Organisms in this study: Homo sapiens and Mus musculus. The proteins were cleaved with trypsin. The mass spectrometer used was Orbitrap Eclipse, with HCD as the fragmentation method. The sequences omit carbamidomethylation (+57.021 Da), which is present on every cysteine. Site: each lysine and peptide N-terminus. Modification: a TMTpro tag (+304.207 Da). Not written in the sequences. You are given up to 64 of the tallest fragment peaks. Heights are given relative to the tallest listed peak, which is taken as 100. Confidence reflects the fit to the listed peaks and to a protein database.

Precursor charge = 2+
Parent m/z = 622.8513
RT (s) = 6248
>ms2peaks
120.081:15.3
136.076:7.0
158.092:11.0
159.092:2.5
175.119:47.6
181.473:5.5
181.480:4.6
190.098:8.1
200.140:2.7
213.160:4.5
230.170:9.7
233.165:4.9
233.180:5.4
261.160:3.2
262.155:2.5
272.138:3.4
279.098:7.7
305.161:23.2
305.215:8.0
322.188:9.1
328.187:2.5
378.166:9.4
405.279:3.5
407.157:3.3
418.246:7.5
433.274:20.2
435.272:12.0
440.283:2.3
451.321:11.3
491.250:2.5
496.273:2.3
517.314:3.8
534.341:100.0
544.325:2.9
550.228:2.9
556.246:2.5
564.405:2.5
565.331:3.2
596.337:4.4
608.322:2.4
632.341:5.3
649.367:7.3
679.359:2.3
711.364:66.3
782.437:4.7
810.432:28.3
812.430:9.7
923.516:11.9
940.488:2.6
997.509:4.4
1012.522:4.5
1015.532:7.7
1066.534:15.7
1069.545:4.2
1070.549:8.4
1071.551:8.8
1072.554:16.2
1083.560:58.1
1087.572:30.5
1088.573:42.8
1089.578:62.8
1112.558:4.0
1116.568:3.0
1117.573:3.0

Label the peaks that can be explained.
534.341 y4, 711.364 b3, 175.119 y1, 810.432 b4, 305.161 y2-NH3, 433.274 b1, 120.081 F immonium, 435.272 y3, 923.516 b5, 158.092 y1-NH3, 812.430 y6, 378.166 internal YDV, 322.188 y2, 305.215 whole tag, 279.098 internal YD, 418.246 y3-NH3, 649.367 y5, 136.076 Y immonium, 632.341 y5-NH3, 233.165 internal LF-CO, 782.437 a4, 213.160 internal VL, 596.337 b2, 517.314 y4-NH3, 405.279 a1, 261.160 internal LF, 491.250 internal YDVL, 328.187 internal DVL

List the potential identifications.
QYDVLFR
Posterior probability: 99%

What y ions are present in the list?
y1, y2, y3, y4, y5 and y6.

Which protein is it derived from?
Ras-related protein Rab-15 (RAB15, P59190, Homo sapiens), residues 4 to 10; the same sequence is also encoded elsewhere (other genes: 1).

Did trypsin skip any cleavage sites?
Count: 0.

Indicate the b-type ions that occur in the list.
b1, b2, b3, b4 and b5.